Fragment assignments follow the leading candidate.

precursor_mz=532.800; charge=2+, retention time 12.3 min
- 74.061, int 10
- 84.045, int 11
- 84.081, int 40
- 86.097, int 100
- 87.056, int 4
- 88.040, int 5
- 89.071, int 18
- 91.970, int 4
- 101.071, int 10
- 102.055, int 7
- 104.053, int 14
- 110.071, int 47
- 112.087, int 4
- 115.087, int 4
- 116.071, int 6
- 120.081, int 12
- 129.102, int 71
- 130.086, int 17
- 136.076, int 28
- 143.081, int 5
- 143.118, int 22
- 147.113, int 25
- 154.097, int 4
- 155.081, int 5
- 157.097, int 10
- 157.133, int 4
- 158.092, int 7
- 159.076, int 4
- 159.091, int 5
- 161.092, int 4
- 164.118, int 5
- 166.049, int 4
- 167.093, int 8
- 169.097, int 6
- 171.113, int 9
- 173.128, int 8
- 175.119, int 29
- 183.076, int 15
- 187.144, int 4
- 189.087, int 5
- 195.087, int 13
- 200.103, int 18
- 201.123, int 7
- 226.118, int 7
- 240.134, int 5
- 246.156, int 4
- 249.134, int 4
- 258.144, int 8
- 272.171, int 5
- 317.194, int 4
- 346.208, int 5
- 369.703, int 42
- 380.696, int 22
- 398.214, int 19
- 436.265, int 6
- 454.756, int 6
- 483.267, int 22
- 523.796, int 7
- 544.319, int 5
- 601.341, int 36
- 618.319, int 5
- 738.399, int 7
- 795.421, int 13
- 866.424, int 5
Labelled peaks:
y1	175.119
y2	246.156
y3	317.194
y5	544.319
y6	601.341
y7	738.399
y7^2	369.703
y8	795.421
y8^2	398.214
y9^2	454.756
y10^2	483.267
b2	157.097
y1-NH3	158.092
a2	129.102
p-H2O^2	523.796
int(AA-CO)	115.087
int(AA)	143.081
int(GL-CO)	143.118
int(GH-CO)	167.093
int(GL)	171.113
int(GH)	195.087
imm L/I	86.097
imm N	87.056
imm H	110.071
imm R-NH3	112.087
Hits:
1) VGLGHGNLAAR (strong, 90%)
Modifications: none
Formula: C45H77N17O13
Backbone bonds with an ion: 9 of 10
Observed mass: 1063.585 Da

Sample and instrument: The protease here was trypsin. For these measurements the instrument was Q Exactive and fragmentation was done by HCD.